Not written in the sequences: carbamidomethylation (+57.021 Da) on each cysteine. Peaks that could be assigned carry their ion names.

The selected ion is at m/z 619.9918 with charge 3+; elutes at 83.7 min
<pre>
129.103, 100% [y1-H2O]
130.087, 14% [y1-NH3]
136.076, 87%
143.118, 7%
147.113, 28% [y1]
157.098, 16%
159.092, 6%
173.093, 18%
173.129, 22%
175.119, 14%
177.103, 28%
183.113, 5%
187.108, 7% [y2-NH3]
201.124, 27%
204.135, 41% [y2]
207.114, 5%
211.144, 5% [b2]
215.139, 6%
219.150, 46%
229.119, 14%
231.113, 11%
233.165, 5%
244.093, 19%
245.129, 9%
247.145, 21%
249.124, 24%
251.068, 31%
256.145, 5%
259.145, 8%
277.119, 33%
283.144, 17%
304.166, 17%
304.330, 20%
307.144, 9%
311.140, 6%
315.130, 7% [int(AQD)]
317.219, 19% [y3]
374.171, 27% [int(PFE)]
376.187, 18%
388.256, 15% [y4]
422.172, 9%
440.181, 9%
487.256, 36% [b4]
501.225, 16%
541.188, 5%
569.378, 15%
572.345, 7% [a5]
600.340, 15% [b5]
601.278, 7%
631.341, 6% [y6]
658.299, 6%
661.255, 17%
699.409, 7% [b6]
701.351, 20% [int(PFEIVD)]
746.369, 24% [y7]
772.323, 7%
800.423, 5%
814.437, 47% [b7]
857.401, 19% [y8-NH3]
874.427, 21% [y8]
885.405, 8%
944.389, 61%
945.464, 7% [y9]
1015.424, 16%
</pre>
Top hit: IPFEIVDVAQDNEALGK, probability 99%
Modifications: none | Elemental formula: C83H132N20O28 | Theoretical neutral mass: 1856.9520 Da | Precursor error: +0.8 ppm | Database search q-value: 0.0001 | Measured neutral mass: 1856.954 Da | Residues whose order the peaks leave open: I1-P2, F3-E4, N12-E13
Looks chimeric with: GVFVEFYAPWCGHCK, charge 3, m/z 619.61; its peaks: b2 (157.098); b3 (304.166); y2 (307.144); y4 (501.225); y5 (661.255); y7 (944.389); y8 (1015.424)

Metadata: The proteins had been digested by trypsin. Source instrument: Q Exactive.